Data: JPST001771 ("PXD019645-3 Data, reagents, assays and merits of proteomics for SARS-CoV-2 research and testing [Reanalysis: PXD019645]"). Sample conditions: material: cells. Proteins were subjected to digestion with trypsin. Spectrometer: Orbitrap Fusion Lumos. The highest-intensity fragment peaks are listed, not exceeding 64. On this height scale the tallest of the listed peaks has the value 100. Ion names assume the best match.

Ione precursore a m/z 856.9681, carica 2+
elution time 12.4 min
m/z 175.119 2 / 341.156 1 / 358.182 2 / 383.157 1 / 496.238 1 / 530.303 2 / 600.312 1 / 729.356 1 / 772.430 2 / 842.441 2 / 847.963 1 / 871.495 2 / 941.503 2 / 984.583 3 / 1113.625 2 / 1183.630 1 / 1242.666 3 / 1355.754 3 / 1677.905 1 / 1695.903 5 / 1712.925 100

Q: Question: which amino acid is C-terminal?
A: Arginine [R].

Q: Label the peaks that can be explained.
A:
- y1, 175.119
- b3-NH3, 341.156
- b3, 358.182
- y5, 530.303
- b5, 600.312
- b6, 729.356
- y7, 772.430
- b7, 842.441
- precursor-H2O^2, 847.963
- y8, 871.495
- b8, 941.503
- y9, 984.583
- y10, 1113.625
- b10, 1183.630
- y11, 1242.666
- y12, 1355.754
- precursor, 1712.925

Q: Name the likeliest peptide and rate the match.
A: {"SNRLEELVLENAGLR": 0.99}